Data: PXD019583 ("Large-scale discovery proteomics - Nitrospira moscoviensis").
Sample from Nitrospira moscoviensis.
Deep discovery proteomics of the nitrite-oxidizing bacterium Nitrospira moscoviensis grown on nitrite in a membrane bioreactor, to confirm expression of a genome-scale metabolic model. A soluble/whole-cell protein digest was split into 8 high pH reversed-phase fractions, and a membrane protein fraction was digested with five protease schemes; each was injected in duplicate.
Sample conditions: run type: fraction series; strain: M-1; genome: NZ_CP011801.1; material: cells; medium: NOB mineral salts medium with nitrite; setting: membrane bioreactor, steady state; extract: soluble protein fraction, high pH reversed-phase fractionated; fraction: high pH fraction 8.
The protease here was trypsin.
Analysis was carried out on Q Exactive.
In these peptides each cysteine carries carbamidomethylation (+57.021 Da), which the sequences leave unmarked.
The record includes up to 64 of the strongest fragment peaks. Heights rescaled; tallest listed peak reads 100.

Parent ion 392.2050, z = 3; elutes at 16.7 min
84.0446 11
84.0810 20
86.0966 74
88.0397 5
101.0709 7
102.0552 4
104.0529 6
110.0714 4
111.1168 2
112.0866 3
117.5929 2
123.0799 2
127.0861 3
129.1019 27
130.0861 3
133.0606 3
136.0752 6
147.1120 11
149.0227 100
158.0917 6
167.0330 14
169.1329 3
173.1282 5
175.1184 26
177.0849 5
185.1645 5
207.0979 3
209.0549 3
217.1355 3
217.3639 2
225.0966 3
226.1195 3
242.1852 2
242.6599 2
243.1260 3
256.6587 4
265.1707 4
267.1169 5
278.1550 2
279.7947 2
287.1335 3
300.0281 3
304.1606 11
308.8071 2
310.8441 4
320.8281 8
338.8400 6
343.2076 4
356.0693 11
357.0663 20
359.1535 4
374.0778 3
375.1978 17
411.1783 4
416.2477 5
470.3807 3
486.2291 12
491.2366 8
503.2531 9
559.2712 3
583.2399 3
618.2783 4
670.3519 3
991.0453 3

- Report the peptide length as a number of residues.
  Number of residues: 10.

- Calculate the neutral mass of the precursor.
  By the relation M = (m/z − 1.00728) × 3, M is 1173.593 Da.

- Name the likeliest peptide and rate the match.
    IKDSLDQAER: 0.99

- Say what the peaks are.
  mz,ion
84.0446,imm(E-H2O)
84.0810,imm(K-NH3)
86.0966,imm(L/I)
88.0397,imm(D)
101.0709,imm(Q)
102.0552,imm(E)
112.0866,imm(R-NH3)
158.0917,y(1)-NH3
175.1184,y(1)
242.1852,b(2)
243.1260,y(4)-H2O++
287.1335,y(2)-NH3
304.1606,y(2)
375.1978,y(3)
486.2291,y(4)-NH3
503.2531,y(4)
618.2783,y(5)